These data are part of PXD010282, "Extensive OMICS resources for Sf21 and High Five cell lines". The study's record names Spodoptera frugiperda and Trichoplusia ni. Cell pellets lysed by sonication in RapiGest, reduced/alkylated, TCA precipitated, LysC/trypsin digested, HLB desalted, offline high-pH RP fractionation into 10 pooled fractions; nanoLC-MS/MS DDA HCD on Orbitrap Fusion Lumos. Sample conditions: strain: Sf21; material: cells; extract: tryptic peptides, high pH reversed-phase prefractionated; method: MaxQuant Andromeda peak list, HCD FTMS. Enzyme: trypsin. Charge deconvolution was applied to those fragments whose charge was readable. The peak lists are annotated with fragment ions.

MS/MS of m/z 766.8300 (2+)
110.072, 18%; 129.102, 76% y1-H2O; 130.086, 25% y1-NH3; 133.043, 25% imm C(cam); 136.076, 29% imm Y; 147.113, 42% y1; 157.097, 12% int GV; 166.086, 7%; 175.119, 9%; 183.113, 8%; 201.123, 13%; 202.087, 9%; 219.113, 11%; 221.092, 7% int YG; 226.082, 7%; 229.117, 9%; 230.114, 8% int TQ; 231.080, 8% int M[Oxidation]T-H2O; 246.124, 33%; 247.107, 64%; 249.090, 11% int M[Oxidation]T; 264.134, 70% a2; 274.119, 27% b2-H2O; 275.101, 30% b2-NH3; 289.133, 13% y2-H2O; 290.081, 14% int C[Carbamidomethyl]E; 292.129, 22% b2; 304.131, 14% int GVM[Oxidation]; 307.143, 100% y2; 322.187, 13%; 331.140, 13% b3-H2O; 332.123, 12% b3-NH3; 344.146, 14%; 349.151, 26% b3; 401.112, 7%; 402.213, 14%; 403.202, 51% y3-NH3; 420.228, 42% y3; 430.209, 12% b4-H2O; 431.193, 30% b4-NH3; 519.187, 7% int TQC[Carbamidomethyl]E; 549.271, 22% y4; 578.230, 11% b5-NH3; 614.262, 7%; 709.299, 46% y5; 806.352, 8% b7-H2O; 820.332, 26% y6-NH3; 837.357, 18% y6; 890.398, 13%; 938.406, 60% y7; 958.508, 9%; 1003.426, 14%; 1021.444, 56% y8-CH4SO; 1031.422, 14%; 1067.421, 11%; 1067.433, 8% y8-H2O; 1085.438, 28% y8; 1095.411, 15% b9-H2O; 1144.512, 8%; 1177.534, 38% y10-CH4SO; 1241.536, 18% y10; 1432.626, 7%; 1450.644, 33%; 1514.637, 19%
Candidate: QYGVM[Oxidation]TQC[Carbamidomethyl]ELC[Carbamidomethyl]K, probability 99%